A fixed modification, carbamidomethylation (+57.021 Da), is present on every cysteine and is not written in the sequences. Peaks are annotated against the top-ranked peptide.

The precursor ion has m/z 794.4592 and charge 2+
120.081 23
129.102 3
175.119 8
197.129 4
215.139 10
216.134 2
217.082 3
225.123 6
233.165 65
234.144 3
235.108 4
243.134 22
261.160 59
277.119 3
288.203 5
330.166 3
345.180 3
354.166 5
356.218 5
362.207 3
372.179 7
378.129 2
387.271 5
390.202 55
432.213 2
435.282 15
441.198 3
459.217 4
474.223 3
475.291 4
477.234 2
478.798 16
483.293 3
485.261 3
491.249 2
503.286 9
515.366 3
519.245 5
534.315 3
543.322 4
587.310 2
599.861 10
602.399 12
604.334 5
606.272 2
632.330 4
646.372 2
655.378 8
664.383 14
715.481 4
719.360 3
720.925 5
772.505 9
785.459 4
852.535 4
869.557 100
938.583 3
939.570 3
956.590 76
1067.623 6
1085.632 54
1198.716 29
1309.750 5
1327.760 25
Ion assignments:
120.081 → imm F
175.119 → y1
215.139 → int. LE-CO
216.134 → int. SK
217.082 → int. ES
225.123 → int. LE-H2O
233.165 → a2
243.134 → int. LE
261.160 → b2
288.203 → y2
330.166 → int. LES
354.166 → int. ELE-H2O
356.218 → int. LEL
362.207 → a3
372.179 → int. ELE
387.271 → y3
390.202 → b3
435.282 → y8(2+)
475.291 → a4
478.798 → y9(2+)
483.293 → int. PGLSK
485.261 → int. LELE
503.286 → b4
515.366 → y4
534.315 → y10-H2O(2+)
543.322 → y10(2+)
599.861 → y11(2+)
602.399 → y5
604.334 → a5
632.330 → b5
655.378 → y12-H2O(2+)
664.383 → y12(2+)
715.481 → y6
719.360 → b6
720.925 → y13(2+)
772.505 → y7
785.459 → p-H2O(2+)
852.535 → y8-NH3
869.557 → y8
938.583 → y9-H2O
939.570 → y9-NH3
956.590 → y9
1067.623 → y10-H2O
1085.632 → y10
1198.716 → y11
1309.750 → y12-H2O
1327.760 → y12
Proposed sequence: FLELESPGLSKVLR
ID confidence: 99%
PTMs: none
Intensity explained: 94%
Cleavages seen: 13 of 13

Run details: The sample: run type: standard. Fragmentation method: HCD. Material: synthetic peptides.